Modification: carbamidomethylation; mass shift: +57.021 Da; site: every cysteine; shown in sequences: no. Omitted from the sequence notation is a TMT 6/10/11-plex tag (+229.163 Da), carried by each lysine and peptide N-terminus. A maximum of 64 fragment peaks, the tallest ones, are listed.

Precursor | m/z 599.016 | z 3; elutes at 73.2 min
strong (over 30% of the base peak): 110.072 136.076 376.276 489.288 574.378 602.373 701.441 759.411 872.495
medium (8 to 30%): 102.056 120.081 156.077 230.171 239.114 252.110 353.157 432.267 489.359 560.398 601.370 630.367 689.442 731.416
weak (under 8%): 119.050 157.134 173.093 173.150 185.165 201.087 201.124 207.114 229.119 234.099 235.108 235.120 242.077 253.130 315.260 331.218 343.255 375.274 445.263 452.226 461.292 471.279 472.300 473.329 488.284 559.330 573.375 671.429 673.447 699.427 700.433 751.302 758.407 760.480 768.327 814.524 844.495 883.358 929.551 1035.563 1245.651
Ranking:
1. LESAELYAEAIK: 99%
Chemical formula: C76[13C]8H137N15[15N]2O25
Monoisotopic mass: 1794.0181 Da
Backbone bonds with an ion: 11 of 11
Protein: Large ribosomal subunit protein mL40 (Mrpl40, Q9Z2Q5)
Protein positions: 152-163
Precursor neutral mass: 1794.026 Da
Residues the ladder does not order: none
Ion assignments:
376.276	y1
489.359	y2
560.398	y3
689.442	y4
760.480	y5
343.255	b1
472.300	b2
559.330	b3
630.367	b4
759.411	b5
872.495	b6
1035.563	b7
671.429	y4-H2O
315.260	a1
602.373	a4
731.416	a5
844.495	a6
102.056	imm(E)
136.076	imm(Y)
230.171	tag ion

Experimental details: The sample derives from Mus musculus. enzyme=trypsin. Source instrument: Q Exactive HF.